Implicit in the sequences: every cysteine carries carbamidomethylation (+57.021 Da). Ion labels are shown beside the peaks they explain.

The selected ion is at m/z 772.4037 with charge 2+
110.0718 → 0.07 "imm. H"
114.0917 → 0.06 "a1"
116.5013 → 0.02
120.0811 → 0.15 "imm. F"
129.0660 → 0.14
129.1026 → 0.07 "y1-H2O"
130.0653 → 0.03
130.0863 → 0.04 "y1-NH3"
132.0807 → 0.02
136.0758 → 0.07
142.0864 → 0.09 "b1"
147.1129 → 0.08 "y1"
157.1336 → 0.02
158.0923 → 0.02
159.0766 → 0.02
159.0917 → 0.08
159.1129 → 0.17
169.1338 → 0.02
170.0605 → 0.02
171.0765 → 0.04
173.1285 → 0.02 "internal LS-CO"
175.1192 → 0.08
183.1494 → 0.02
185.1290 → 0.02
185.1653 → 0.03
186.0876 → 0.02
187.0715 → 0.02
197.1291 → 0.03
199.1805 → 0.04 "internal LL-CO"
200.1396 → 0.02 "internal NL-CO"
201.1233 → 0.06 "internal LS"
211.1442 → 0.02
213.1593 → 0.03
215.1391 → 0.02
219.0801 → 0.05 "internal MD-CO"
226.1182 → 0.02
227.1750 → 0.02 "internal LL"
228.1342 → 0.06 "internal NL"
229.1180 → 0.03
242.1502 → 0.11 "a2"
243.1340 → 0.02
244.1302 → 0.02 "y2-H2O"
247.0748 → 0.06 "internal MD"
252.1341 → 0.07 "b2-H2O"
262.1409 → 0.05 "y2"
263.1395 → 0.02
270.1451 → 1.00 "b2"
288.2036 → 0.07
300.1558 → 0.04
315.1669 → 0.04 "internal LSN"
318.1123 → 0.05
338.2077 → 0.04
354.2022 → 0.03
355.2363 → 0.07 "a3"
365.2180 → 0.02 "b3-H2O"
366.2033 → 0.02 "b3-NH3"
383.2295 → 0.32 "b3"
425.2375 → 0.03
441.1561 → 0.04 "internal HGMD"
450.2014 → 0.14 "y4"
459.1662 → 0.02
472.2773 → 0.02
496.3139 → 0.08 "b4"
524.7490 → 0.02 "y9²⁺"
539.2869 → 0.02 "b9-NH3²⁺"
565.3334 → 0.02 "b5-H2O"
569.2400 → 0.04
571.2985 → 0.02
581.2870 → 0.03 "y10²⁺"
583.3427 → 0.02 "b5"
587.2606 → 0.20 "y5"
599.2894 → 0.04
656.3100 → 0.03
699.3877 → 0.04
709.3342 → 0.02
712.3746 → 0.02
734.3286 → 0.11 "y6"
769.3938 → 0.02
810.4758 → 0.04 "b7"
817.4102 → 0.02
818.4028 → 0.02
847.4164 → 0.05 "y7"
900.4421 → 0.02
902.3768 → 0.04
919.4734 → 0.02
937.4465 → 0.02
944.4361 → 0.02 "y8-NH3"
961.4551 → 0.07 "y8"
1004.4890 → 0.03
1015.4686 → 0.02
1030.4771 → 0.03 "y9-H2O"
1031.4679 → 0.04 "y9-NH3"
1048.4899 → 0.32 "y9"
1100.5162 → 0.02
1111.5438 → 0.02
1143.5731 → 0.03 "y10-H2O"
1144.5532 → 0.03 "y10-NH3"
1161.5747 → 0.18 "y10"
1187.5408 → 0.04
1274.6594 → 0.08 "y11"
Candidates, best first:
1) [+27.9949]-LQLLSNLFHGMDK - 0.85
Modifications: formylation on the N-terminus
Chemical formula: C69H110N18O20S
Calculated mass: 1542.7864 Da
Backbone bonds with an ion: 11 of 12
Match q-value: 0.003
Protein match: Eukaryotic translation initiation factor 3 subunit M (Eif3m, Q99JX4)
Residues: 103-115
Measured neutral mass: 1542.793 Da
Order taken from the database: G10-M11

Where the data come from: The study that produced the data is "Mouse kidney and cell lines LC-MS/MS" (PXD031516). This sample is of Mus musculus origin. Recorded for this sample: genotype: wild type. The proteins underwent trypsin digestion. Peptide fragmentation: HCD.